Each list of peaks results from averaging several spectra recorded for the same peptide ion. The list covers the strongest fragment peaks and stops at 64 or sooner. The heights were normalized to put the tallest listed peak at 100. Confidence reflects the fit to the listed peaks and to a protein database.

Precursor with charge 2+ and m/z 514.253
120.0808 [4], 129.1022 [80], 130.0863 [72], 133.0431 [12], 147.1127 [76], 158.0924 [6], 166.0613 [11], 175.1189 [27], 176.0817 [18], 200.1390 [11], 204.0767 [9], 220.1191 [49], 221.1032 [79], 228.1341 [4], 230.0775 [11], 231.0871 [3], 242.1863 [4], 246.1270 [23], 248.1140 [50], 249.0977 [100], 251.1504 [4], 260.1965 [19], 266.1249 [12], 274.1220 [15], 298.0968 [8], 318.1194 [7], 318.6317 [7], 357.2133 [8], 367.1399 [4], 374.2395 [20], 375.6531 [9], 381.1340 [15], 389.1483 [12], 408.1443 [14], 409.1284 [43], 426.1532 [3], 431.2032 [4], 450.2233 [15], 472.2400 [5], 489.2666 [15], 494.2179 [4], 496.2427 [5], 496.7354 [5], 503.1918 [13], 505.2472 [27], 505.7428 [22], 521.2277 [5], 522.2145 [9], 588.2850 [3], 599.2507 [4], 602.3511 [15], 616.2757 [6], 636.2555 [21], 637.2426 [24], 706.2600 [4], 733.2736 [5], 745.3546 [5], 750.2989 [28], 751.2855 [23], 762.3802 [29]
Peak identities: y1 +K (147.11) | y2 +L (260.20) | y3 +N (374.24) | y4 +D (489.27) | y5 +L (602.35) | y6 +C[Carbamidomethyl] (762.38) | y7²⁺ +H (450.22) | b2 +QH (266.12) | b3 +C[Carbamidomethyl] (426.15) | y1-H2O (129.10) | y1-NH3 (130.09) | y2-H2O (242.19) | y3-NH3 (357.21) | y4-NH3 (472.24) | y6-NH3 (745.35) | b2-H2O (248.11) | b2-NH3 (249.10) | b3-H2O (408.14) | b3-NH3 (409.13) | b4-H2O (521.23) | b4-NH3 (522.21) | b5-H2O (636.26) | b5-NH3 (637.24) | b5-H2O²⁺ (318.63) | b6-H2O (750.30) | b6-NH3 (751.29) | b6-H2O²⁺ (375.65) | parent-H2O²⁺ (505.25) | parent-NH3²⁺ (505.74) | internal NL-CO (200.14) | internal NL (228.13) | internal DN (230.08) | internal C[Carbamidomethyl]L-CO (246.13) | internal C[Carbamidomethyl]L (274.12) | internal HC[Carbamidomethyl] (298.10) | internal C[Carbamidomethyl]LD (389.15) | internal C[Carbamidomethyl]LDN (503.19) | imm C(cam) (133.04)
Proposed peptides:
1) QHC[Carbamidomethyl]LDNLK - almost certain
PTMs: carbamidomethylation on C3; Theoretical neutral mass: 1026.4917 Da; Backbone bonds with an ion: 7 of 7; Protein match: Exodeoxyribonuclease I (sbcB, P04995); Position in protein: 328-335; Species: Escherichia coli; Residues the ladder does not order: none

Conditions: Organism of origin: Escherichia coli. Fragmentation = HCD.